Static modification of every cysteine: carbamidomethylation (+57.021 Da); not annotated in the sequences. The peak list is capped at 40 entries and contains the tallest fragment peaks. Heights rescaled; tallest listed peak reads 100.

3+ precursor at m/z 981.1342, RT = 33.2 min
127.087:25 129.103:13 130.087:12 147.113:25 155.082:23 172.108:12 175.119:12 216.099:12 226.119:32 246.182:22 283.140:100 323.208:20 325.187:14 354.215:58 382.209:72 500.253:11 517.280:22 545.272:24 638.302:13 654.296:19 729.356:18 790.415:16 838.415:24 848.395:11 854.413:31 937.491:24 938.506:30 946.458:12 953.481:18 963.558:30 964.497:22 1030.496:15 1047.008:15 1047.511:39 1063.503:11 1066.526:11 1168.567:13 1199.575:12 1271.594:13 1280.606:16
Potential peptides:
1. GPQVYTMAPPKEEMTQSQ(deam)VSITCMVK, 85%
Modified residues: deamidation on Q18 | Elemental formula: C125H205N31O42S4 | Theoretical neutral mass: 2940.3741 Da | Precursor mass error: +2.3 ppm | Share of listed intensity explained: 68% | Bonds covered: 11 of 25
What each peak is:
127.087 25 a2
129.103 13 y1-H2O
130.087 12 y1-NH3
147.113 25 y1
155.082 23 b2
172.108 12 unknown
175.119 12 unknown
216.099 12 int(QS)
226.119 32 int(PQ)
246.182 22 y2
283.140 100 b3
323.208 20 int(PPK)
325.187 14 int(PQV)
354.215 58 a4
382.209 72 b4
500.253 11 unknown
517.280 22 a5
545.272 24 b5
638.302 13 y5
654.296 19 unknown
729.356 18 unknown
790.415 16 unknown
838.415 24 y7
848.395 11 b8
854.413 31 unknown
937.491 24 y8
938.506 30 unknown
946.458 12 unknown
953.481 18 unknown
963.558 30 unknown
964.497 22 unknown
1030.496 15 unknown
1047.008 15 unknown
1047.511 39 y18++
1063.503 11 unknown
1066.526 11 y9
1168.567 13 unknown
1199.575 12 unknown
1271.594 13 y22-H2O++
1280.606 16 y22++

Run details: The sample material stems from Homo sapiens. The study looks for proteins that interact with STING under hypoxia in a breast cancer cell line, using anti-Flag immunoprecipitation of Flag-STING followed by gel separation and LC-MS/MS. It also maps phosphorylation of purified ADSL by IKKβ in an in vitro kinase assay. Sample conditions: strain: BT-549; material: cells; genotype: Flag-STING expression; treatment: anti-Flag immunoprecipitation. Proteolytic enzyme: trypsin. MS/MS on LTQ Orbitrap Elite, fragmentation by HCD.